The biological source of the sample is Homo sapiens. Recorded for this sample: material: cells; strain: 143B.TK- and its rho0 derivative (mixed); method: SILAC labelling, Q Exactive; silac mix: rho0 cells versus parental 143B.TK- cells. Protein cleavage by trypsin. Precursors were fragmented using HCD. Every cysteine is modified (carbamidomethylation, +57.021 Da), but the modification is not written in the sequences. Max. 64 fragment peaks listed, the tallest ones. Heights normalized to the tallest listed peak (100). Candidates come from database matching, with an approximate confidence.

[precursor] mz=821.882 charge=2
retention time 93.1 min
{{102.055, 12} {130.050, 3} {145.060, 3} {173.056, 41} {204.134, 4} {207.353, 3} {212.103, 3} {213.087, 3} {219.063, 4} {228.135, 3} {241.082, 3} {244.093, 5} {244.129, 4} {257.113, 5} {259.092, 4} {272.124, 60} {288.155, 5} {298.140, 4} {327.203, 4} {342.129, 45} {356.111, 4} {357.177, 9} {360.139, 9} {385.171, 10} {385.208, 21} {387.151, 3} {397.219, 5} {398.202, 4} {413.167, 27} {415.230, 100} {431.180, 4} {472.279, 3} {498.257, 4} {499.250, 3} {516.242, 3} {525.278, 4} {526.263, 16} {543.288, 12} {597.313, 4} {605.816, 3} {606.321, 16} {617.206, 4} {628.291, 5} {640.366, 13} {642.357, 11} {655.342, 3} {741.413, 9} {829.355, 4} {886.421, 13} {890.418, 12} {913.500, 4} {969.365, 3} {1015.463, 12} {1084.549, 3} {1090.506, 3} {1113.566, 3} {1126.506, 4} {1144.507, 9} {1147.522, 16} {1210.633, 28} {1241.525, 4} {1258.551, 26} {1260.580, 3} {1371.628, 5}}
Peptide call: [+43.0058]-EVLNEEDEVQPNGK [very strong, 99%]
Mods: carbamylation on the N-terminus | Monoisotopic mass: 1641.7482 Da | Intensity explained: 60% | Organism: Homo sapiens | Precursor neutral mass: 1641.749 Da | Residues the ladder does not order: D7-E8, P11-N12, G13-K14
Fragment ions: 204.13: y2; 415.23: y4; 543.29: y5; 642.36: y6; 886.42: y8; 1015.46: y9; 1144.51: y10; 1258.55: y11; 1371.63: y12; 173.06: b1; 272.12: b2; 385.21: b3; 499.25: b4; 628.29: b5; 397.22: y4-H2O; 398.20: y4-NH3; 526.26: y5-NH3; 1126.51: y10-H2O; 1241.53: y11-NH3; 145.06: a1; 244.13: a2; 212.10: internal-PN; 228.14: internal-LN; 241.08: internal-EE-H2O; 244.09: internal-NE; 259.09: internal-EE; 327.20: internal-VLN; 357.18: internal-LNE; 102.06: imm(E)